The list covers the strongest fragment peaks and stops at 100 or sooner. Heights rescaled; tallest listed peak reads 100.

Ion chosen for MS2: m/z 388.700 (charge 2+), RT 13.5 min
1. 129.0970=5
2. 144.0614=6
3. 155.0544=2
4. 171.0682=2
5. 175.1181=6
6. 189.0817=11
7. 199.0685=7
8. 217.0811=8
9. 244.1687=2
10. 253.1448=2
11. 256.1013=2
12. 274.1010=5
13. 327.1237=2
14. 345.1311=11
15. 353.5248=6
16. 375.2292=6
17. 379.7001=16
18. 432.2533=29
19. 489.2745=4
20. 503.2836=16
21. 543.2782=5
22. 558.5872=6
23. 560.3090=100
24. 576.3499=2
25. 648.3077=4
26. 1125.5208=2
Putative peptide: DTGAGSIR, very strong, 99%
Modified residues: none | Explained intensity: 77% | Source protein: ATPase inhibitor, mitochondrial (Atp5if1, O35143)
Fragment annotation:
y1: 175.1181
a2: 189.0817
b2-H2O: 199.0685
b2: 217.0811
b3: 274.1010
b4-H2O: 327.1237
b4: 345.1311
y3: 375.2292
y4: 432.2533
y5: 503.2836
y6-NH3: 543.2782
y6: 560.3090

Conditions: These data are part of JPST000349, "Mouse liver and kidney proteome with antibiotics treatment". The sample under study is from Mus musculus. The peptides result from digestion with trypsin. Measured on TripleTOF 5600.